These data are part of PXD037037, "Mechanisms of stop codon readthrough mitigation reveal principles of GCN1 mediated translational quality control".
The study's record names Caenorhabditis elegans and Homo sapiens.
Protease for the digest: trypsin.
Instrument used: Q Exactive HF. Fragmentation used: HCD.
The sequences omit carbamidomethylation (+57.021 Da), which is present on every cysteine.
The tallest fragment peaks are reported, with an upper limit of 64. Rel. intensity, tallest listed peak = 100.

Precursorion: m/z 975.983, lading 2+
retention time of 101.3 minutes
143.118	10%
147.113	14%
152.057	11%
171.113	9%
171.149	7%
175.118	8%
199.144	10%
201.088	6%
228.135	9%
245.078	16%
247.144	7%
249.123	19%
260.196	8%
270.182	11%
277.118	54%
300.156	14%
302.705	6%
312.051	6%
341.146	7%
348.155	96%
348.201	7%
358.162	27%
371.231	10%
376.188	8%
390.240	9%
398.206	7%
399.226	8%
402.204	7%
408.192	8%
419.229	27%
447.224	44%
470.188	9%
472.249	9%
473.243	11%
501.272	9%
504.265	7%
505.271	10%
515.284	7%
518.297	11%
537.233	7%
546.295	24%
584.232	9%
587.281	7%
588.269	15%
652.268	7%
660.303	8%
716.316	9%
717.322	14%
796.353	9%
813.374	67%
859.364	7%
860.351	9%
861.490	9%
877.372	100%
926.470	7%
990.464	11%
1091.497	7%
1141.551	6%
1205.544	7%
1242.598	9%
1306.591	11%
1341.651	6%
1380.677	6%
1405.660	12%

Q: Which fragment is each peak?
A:
- 147.113: y1 +K
- 408.192: y3 +NM(ox)
- 537.233: y4 +E
- 652.268: y5 +D
- 877.372: y7 +PQ
- 990.464: y8 +I
- 1091.497: y9 +T
- 1205.544: y10 +N
- 1306.591: y11 +T
- 1405.660: y12 +V
- 277.118: b2 +FE
- 348.155: b3 +A
- 447.224: b4 +V
- 546.295: b5 +V
- 716.316: y6-64
- 813.374: y7-64
- 859.364: y7-18
- 860.351: y7-17
- 1141.551: y10-64
- 1242.598: y11-64
- 249.123: a2
- 419.229: a4
- 518.297: a5
- 143.118: int(AV-28)
- 171.113: int(AV)
- 171.149: int(VV-28)
- 199.144: int(VV)
- 201.088: int(EA)
- 245.078: int(DE)
- 270.182: int(AVV)
- 300.156: int(EAV)
- 341.146: int(PQD)
- 399.226: int(EAVV)
- 470.188: int(PQDE)
- 584.232: int(PQDEN)

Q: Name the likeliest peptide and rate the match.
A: FEAVVVTNTIPQDENM(ox)K, confident

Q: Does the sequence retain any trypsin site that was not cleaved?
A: None.